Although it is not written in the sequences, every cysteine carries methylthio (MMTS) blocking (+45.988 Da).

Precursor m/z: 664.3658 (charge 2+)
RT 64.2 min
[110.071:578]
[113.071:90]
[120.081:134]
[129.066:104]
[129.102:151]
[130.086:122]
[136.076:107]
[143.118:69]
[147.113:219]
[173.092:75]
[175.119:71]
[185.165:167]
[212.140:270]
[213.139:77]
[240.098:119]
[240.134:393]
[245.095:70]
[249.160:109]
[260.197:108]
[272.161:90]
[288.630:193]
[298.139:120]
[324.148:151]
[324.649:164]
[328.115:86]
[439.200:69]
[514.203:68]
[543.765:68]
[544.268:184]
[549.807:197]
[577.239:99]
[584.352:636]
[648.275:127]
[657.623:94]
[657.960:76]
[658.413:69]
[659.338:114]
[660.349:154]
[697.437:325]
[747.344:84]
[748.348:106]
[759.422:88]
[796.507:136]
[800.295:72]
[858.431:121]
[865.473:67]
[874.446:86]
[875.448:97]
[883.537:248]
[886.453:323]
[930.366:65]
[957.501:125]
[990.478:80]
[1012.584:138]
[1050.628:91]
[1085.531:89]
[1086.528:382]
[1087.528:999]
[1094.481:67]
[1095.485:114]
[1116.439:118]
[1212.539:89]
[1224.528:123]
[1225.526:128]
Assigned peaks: 175.12 = y1+; 584.35 = y5+; 697.44 = y6+; 796.51 = y7+; 883.54 = y8+; 1012.58 = y9+; 298.14 = b3-H2O+
Suggested sequence: VSEESVLPLAQR
Reliability: 99%
Modifications: none | Mass error: +2.0 ppm | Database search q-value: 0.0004 | Protein match: Apoptotic chromatin condensation inducer in the nucleus (Acin1, E9PST5) | Taxon: Rattus norvegicus | Observed mass: 1326.717 Da

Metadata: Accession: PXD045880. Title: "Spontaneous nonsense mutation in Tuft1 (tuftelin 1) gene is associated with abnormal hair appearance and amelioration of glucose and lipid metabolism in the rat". Species: Rattus norvegicus. Sample conditions: strain: BXH6 recombinant inbred; material: liver; genotype: wild type. Proteolysis was carried out with trypsin. Acquired on Orbitrap Exploris 480 with HCD.